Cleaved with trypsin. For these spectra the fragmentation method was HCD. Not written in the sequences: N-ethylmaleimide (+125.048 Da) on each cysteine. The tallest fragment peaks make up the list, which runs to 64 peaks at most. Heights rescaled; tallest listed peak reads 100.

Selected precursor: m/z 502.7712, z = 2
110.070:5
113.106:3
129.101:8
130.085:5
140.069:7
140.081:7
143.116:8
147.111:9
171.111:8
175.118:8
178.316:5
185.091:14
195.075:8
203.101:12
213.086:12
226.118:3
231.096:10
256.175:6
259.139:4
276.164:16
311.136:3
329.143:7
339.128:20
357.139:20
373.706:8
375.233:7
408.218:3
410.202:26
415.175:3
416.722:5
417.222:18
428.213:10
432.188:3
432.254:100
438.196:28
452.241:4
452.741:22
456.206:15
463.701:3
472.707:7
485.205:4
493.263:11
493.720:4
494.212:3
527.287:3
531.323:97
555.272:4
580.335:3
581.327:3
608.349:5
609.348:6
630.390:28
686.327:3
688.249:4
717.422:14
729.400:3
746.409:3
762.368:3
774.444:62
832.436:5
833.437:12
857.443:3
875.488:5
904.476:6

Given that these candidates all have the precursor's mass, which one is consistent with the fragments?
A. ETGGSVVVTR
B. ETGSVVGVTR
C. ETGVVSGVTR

Best fit: B
The b and y ion matches total 7 for A, 10 for B and 8 for C.

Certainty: 0.99
Matched peaks: 175.12 y1 | 203.10 a2 | 213.09 b2-18 | 231.10 b2 | 259.14 y2-17 | 276.16 y2 | 357.14 b4-18 | 375.23 y3 | 432.25 y4 | 456.21 b5-18 | 531.32 y5 | 555.27 b6-18 | 630.39 y6 | 717.42 y7 | 774.44 y8 | 875.49 y9